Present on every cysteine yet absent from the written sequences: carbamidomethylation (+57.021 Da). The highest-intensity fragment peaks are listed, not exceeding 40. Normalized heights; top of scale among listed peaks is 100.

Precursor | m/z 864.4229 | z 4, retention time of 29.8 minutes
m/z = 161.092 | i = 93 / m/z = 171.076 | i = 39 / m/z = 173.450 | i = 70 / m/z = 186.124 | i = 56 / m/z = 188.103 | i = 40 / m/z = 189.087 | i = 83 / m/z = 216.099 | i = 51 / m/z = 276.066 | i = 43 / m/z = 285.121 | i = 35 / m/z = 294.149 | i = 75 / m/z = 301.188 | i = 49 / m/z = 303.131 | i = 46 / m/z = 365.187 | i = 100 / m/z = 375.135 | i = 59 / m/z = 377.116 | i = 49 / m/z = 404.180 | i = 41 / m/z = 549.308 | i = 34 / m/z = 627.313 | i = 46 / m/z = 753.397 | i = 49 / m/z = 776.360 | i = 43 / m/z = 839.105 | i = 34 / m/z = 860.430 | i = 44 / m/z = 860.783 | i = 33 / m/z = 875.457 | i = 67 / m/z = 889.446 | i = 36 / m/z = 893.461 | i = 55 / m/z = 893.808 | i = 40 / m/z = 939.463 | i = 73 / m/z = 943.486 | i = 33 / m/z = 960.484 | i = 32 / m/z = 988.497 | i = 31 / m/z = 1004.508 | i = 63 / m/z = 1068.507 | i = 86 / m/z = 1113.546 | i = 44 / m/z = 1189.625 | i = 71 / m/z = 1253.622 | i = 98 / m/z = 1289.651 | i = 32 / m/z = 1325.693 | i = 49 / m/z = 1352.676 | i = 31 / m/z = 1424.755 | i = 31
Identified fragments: y2 +M[+15.9949]K (294.149), y3 +A (365.187), y5 +AI (549.308), y7 +GF (753.397), y9 +GE (939.463), y10 +E (1068.507), y12 +GK (1253.622), y12^2 (627.313), y13 +V (1352.676), y24^2 (1289.651), b2 +TS (189.087), b3 +N (303.131), b4 +T (404.180), y3-CH4SO (301.188), y10-CH4SO (1004.508), y12-CH4SO (1189.625), b2-H2O (171.076), b3-H2O (285.121), a2 (161.092), internal GK (186.124), internal NT-CO (188.103), internal NT (216.099), internal CD (276.066), internal CDV (375.135), internal TCD (377.116)
Interpretation: TSNTCDVVLEDCRIPASALVGKEGEGFAIAM[+15.9949]K
Confidence: probable, 90%
Theoretical neutral mass: 3453.6578 Da
Share of listed intensity explained: 69%
Bond coverage: 12 of 31
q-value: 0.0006
Protein match: Acyl-CoA dehydrogenase, C-terminal domain protein (acdA, D5REL3)
Position in protein: 204-235
Organism: Fusobacterium nucleatum

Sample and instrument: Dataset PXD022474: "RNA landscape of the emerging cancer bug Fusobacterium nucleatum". Organism(s): Fusobacterium nucleatum subsp. nucleatum ATCC 23726. The sample: strain: ATCC 23726. Enzyme: trypsin. The instrument in this experiment was Orbitrap Fusion; ions were fragmented by HCD.